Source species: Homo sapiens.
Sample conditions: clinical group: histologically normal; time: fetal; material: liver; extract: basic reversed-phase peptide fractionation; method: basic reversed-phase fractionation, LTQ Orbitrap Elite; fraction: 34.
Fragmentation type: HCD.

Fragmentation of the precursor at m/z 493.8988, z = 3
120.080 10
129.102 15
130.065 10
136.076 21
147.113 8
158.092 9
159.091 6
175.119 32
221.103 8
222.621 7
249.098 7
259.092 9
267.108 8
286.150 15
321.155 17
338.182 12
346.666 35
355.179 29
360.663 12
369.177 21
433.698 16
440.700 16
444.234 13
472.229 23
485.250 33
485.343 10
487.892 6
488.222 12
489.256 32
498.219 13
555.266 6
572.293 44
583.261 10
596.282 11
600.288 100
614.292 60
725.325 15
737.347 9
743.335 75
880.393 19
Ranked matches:
1. REWQHEEFYR: 99%
Modified residues: none
Formula: C67H90N20O19
Error: +3.7 ppm
Share of listed intensity explained: 81%
Cleavages seen: 8 of 9
Annotation:
120.080 10 immonium F
129.102 15 unassigned
130.065 10 unassigned
136.076 21 immonium Y
147.113 8 unassigned
158.092 9 y1-NH3
159.091 6 immonium W
175.119 32 y1
221.103 8 unassigned
222.621 7 unassigned
249.098 7 int(HE-H2O)
259.092 9 int(EE)
267.108 8 int(HE)
286.150 15 b2
321.155 17 y2-NH3
338.182 12 y2
346.666 35 unassigned
355.179 29 unassigned
360.663 12 b5-NH3++
369.177 21 b5++
433.698 16 b6++
440.700 16 y6++
444.234 13 a3
472.229 23 b3
485.250 33 y3
485.343 10 unassigned
487.892 6 parent-H2O+++
488.222 12 parent-NH3+++
489.256 32 unassigned
498.219 13 b7++
555.266 6 unassigned
572.293 44 a4
583.261 10 b4-NH3
596.282 11 y4-H2O
600.288 100 b4
614.292 60 y4
725.325 15 y5-H2O
737.347 9 b5
743.335 75 y5
880.393 19 y6